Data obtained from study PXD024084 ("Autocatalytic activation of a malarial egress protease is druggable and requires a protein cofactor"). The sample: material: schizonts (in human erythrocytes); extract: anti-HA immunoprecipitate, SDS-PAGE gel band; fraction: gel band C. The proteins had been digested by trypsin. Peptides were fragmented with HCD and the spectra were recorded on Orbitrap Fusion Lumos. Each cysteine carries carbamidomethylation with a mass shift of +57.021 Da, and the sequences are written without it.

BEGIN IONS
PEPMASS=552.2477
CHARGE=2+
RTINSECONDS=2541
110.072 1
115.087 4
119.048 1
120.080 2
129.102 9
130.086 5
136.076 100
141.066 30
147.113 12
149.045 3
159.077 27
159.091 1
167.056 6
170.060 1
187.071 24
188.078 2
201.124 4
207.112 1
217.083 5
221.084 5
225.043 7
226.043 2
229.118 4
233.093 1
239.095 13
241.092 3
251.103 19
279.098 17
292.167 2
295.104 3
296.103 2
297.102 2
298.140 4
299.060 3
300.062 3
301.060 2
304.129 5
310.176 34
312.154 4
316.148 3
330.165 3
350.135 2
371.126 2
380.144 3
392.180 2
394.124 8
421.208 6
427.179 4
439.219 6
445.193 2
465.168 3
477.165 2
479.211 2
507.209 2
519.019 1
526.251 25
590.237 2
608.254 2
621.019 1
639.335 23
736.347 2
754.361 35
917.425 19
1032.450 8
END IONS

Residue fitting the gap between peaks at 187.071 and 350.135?
The gap is 163.064, which matches tyrosine (Y), residue mass 163.063.

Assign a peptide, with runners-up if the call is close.
1. ADYDLSEYK, near certain, 99%

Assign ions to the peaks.
147.11 (y1), 310.18 (y2), 439.22 (y3), 526.25 (y4), 639.34 (y5), 754.36 (y6), 917.43 (y7), 1032.45 (y8), 187.07 (b2), 350.14 (b3), 129.10 (y1-18), 130.09 (y1-17), 292.17 (y2-18), 421.21 (y3-18), 736.35 (y6-18), 159.08 (a2), 201.12 (int LS), 217.08 (int SE), 229.12 (int DL), 251.10 (int DY-28), 279.10 (int DY), 298.14 (int DLS-18), 312.15 (int LSE-18), 316.15 (int DLS), 330.17 (int LSE), 380.14 (int SEY), 392.18 (int YDL), 394.12 (int DYD), 445.19 (int DLSE), 479.21 (int YDLS), 507.21 (int DYDL), 136.08 (imm. Y)

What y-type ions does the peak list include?
y1, y2, y3, y4, y5, y6, y7 and y8.